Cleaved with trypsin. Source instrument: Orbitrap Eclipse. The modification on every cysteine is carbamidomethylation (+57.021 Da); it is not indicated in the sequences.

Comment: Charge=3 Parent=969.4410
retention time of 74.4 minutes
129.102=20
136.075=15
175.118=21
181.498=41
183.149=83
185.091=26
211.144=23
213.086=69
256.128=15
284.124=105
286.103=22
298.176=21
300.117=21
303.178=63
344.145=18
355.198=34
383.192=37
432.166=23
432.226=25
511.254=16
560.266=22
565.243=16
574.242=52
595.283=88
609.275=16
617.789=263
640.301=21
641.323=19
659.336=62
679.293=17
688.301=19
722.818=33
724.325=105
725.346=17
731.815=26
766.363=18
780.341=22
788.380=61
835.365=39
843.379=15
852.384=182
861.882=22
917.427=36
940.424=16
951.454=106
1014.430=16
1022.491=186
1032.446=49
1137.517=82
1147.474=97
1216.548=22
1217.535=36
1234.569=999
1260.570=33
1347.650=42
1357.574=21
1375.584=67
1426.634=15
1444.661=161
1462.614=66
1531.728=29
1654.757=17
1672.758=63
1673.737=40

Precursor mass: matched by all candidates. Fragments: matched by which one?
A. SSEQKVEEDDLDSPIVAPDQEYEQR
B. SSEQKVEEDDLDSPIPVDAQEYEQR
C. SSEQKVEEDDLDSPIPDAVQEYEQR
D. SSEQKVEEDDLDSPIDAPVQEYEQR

The answer is C.

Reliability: almost certain, 99%
Fragment ions: y1 at 175.118 | y2 at 303.178 | y3 at 432.226 | y4 at 595.283 | y5 at 724.325 | y6 at 852.384 | y7 at 951.454 | y8 at 1022.491 | y9 at 1137.517 | y10 at 1234.569 | y10++ at 617.789 | y11 at 1347.650 | y13 at 1531.728 | y13++ at 766.363 | b4 at 432.166 | b5 at 560.266 | b6 at 659.336 | b7 at 788.380 | b8 at 917.427 | b9 at 1032.446 | b10 at 1147.474 | b10++ at 574.242 | b11 at 1260.570 | b12 at 1375.584 | b12++ at 688.301 | b13 at 1462.614 | b13++ at 731.815 | b14++ at 780.341 | b15 at 1672.758 | y6-NH3 at 835.365 | y10-H2O at 1216.548 | y10-NH3 at 1217.535 | y10-NH3++ at 609.275 | b3-H2O at 286.103 | b6-H2O at 641.323 | b9-H2O at 1014.430 | b10-H2O++ at 565.243 | b12-H2O at 1357.574 | b12-H2O++ at 679.293 | b15-H2O at 1654.757 | int(PI-CO) at 183.149 | int(SP) at 185.091 | int(PI) at 211.144 | int(PD) at 213.086 | int(PDA) at 284.124 | int(SPI) at 298.176 | int(DSP) at 300.117 | int(DDL) at 344.145 | int(PDAV) at 383.192 | int(PDAVQ) at 511.254 | imm Y at 136.075